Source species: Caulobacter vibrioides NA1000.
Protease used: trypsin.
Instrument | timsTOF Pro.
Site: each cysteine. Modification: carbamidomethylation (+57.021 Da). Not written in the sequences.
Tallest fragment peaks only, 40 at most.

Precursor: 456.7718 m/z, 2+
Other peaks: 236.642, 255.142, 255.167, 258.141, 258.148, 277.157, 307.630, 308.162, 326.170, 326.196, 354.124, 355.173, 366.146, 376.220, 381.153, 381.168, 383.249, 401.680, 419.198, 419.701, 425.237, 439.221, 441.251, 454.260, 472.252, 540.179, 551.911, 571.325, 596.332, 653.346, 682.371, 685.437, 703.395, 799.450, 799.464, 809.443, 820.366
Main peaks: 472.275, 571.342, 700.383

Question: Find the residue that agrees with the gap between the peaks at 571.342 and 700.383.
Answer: Here the gap is 129.041, a match for glutamate (E) with its residue mass of 129.043.

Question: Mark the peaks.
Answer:
y(4)++: 236.642
y(2)-H2O: 258.141
internal-EVP: 326.170
internal-VEVP: 425.237
y(4)-H2O: 454.260
y(4): 472.275
y(5): 571.342
y(6)-H2O: 682.371
y(6): 700.383
y(7): 799.450

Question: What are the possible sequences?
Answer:
1. LVEVPVEK, 0.99

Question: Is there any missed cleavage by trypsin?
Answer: No, none.